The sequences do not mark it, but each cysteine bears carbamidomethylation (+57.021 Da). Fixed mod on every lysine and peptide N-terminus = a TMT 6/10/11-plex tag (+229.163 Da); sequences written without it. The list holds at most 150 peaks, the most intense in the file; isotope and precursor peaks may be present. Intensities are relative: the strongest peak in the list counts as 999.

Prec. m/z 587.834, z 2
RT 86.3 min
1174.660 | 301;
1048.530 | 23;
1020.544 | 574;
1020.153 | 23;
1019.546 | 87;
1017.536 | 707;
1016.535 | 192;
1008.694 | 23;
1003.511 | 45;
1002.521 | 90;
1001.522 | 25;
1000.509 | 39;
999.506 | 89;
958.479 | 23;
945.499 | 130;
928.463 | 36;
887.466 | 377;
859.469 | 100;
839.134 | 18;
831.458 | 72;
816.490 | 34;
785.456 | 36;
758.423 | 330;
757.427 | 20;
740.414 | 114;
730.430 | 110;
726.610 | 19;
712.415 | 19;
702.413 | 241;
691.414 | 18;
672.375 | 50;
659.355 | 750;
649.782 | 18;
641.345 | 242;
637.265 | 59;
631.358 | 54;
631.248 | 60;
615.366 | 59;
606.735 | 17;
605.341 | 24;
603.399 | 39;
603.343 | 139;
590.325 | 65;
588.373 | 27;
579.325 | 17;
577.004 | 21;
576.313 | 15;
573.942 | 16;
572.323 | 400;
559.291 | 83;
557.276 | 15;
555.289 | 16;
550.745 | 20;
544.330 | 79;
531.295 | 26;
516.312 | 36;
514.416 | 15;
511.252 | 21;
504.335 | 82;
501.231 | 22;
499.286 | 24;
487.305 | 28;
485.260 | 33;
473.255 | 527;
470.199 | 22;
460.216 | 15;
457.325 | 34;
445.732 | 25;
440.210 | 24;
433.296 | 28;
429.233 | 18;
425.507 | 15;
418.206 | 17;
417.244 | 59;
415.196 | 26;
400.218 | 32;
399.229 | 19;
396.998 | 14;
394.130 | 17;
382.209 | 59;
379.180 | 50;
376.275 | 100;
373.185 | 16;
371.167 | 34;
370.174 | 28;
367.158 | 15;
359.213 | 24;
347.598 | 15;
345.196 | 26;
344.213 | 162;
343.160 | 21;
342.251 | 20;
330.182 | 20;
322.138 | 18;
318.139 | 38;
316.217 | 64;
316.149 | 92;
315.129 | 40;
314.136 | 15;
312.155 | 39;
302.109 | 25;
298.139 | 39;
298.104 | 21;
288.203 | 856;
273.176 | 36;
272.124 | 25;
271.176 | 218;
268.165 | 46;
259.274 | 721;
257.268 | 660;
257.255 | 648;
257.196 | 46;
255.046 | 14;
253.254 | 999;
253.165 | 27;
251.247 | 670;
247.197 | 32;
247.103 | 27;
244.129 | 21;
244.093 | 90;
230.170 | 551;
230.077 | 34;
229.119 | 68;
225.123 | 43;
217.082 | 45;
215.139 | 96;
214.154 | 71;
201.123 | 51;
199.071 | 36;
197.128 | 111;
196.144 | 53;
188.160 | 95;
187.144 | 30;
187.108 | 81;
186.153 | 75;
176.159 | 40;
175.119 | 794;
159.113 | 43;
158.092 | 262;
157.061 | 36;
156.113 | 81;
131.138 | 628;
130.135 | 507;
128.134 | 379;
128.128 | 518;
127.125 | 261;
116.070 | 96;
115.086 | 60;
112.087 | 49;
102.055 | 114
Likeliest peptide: NEVSVELR (99%)
Modifications: only the fixed ones
Monoisotopic mass: 1173.6556 Da
Bonds covered: 7 of 7
Source protein: Importin subunit alpha (MGAL_10B076265, A0A8B6CGX8)
Organism: Mytilus galloprovincialis
Assignments:
288.203,y2
175.119,y1
659.355,b4
131.138,reporter
230.170,intact tag
473.255,b2
128.128,reporter
130.135,reporter
572.323,b3
128.134,reporter
887.466,b6
758.423,b5
1174.660,parent
158.092,y1-NH3
127.125,reporter
641.345,b4-H2O
702.413,y6
271.176,y2-NH3
344.213,b1
603.343,y5
102.055,imm(E)
740.414,b5-H2O
730.430,a5
859.469,a6
316.149,int(EVS)
544.330,a3
831.458,y7
316.217,a1
417.244,y3
631.358,a4
112.087,imm(R-NH3)
298.139,int(EVS-H2O)
516.312,y4
400.218,y3-NH3
499.286,y4-NH3
429.233,int(SVEL)
579.325,parent-NH3++

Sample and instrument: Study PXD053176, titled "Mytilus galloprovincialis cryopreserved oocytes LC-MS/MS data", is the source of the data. Sample: Mytilus galloprovincialis. Sample conditions: material: oocytes; multiplexed conditions: seawater control, DMSO 1.5 M, ethylene glycol 1.5 M, each cryoprotectant with flash freezing or monitored slow freezing; fraction: 1. Proteins were subjected to digestion with trypsin. For these measurements the instrument was LTQ Orbitrap Elite.